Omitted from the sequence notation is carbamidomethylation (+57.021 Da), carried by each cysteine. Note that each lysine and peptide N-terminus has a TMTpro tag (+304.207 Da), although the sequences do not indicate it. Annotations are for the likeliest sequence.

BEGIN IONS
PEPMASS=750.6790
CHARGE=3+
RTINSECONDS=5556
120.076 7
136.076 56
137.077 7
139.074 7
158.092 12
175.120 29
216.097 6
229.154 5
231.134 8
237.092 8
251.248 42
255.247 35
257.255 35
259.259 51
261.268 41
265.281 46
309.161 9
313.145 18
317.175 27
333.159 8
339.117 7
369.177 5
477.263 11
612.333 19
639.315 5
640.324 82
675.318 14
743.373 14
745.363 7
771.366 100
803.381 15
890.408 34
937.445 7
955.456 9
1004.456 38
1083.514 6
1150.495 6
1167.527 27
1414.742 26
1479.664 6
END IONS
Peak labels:
  175.120 y1 +R
  675.318 y5
  803.381 y6 +Q
  890.408 y7 +S
  1004.456 y8 +N
  1167.527 y9 +Y
  1479.664 y12 +PSQ
  477.263 b2 +DG
  640.324 b3 +Y
  771.366 b4 +M
  955.456 b6 +PS
  1083.514 b7 +Q
  158.092 y1-NH3
  1150.495 y9-NH3
  937.445 b6-H2O
  612.333 a3
  743.373 a4
  216.097 int(SQ)
  136.076 immonium Y
Top candidate: DGYMPSQYNSQNWEAR
Est. probability: 99%
Other possibilities: -
Mods: only the fixed ones; Precursor error: +0.9 ppm; Intensity explained: 55%; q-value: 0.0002; Source protein: Glutathione synthetase (Gss, G3HAP7); Position in protein: 268-283; Neutral mass: 2249.015 Da

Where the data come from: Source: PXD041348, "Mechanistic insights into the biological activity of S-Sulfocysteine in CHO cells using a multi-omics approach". Origin (species): Cricetulus griseus. Proteins were digested with trypsin. Analysis was carried out on timsTOF Pro.